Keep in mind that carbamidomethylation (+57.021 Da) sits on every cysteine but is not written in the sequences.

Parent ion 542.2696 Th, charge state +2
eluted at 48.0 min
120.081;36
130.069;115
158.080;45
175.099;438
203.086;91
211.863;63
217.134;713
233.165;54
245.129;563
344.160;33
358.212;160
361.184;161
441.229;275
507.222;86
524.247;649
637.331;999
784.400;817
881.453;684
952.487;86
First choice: MAPFIYGER
Assignment confidence: 99%
Could also be: nothing close
Mods: none
Elemental formula: C50H74N12O13S
Protein match: Small ribosomal subunit protein uS2 (rpsB, Q57CX7)
Protein's organism: Brucella abortus
Precursor neutral mass: 1082.525 Da
Order not shown by the fragments: G7-R9
Annotation: y(3) at 361.184, y(4) at 524.247, y(5) at 637.331, y(6) at 784.400, y(7) at 881.453, y(7)²⁺ at 441.229, y(8) at 952.487, b(2) at 203.086, y(3)-NH3 at 344.160, y(4)-NH3 at 507.222, internal PF-CO at 217.134, internal PF at 245.129, internal PFI at 358.212, F immonium at 120.081

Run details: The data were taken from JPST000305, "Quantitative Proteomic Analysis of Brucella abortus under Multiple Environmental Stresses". Sample source (organism): Brucella abortus. Sample details: strain: 104-M; material: cells. Protease: trypsin. Instrument: Q Exactive.